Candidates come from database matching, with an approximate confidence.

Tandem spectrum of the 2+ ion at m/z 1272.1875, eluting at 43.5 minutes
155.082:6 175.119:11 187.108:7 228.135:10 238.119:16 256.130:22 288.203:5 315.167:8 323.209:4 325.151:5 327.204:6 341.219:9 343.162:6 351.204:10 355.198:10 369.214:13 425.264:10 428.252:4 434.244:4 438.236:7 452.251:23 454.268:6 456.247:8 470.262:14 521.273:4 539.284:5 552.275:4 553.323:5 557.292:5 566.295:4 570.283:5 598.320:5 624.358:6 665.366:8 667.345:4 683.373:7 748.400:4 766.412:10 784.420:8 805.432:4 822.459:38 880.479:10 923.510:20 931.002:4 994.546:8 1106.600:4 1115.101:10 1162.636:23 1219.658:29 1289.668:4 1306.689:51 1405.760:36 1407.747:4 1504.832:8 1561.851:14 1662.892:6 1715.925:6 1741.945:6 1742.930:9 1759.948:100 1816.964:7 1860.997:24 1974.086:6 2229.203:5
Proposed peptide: GAVSPGTLTPTGVVSGPAATPTAQHLR (0.99)
Molecular formula: C110H183N33O36 | Calculated mass: 2542.3503 Da | Matched intensity: 84% | Organism: Homo sapiens | Peptide ends: one end was not made by the enzyme | Stretches of unproven order: G1-V3, P5-T7, P17-A18, P21-T22
Fragment assignments:
155.082 6 internal PG
175.119 11 y1
187.108 7 internal VS
228.135 10 b3
238.119 16 internal PGT-H2O
256.130 22 internal PGT
288.203 5 y2
315.167 8 b4
323.209 4 none
325.151 5 none
327.204 6 none
341.219 9 none
343.162 6 internal SPGT
351.204 10 none
355.198 10 internal AVSP
369.214 13 internal PGTL
425.264 10 y3
428.252 4 none
434.244 4 none
438.236 7 internal PAATP
452.251 23 none
454.268 6 internal PTGVV
456.247 8 none
470.262 14 internal PGTLT
521.273 4 none
539.284 5 internal PAATPT
552.275 4 b7-H2O
553.323 5 y4
557.292 5 none
566.295 4 none
570.283 5 none
598.320 5 none
624.358 6 y5
665.366 8 b8-H2O
667.345 4 none
683.373 7 b8
748.400 4 none
766.412 10 b9-H2O
784.420 8 b9
805.432 4 y7-NH3
822.459 38 y7
880.479 10 y18 2+
923.510 20 y8
931.002 4 y19 2+
994.546 8 y9
1106.600 4 y23-NH3 2+
1115.101 10 y23 2+
1162.636 23 y11
1219.658 29 y12
1289.668 4 y13-NH3
1306.689 51 y13
1405.760 36 y14
1407.747 4 none
1504.832 8 y15
1561.851 14 y16
1662.892 6 y17
1715.925 6 none
1741.945 6 y18-H2O
1742.930 9 y18-NH3
1759.948 100 y18
1816.964 7 none
1860.997 24 y19
1974.086 6 y20
2229.203 5 y23

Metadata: The sample originates from Homo sapiens. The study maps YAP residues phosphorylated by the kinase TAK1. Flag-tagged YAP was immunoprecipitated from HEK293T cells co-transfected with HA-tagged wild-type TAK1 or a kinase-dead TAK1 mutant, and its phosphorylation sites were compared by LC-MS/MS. Recorded for this sample: strain: HEK293T; material: cells; genotype: Flag-YAP with HA-TAK1 overexpression; extract: anti-Flag immunoprecipitate (YAP). Digestion protease: trypsin. Acquisition: HCD on LTQ Orbitrap Elite.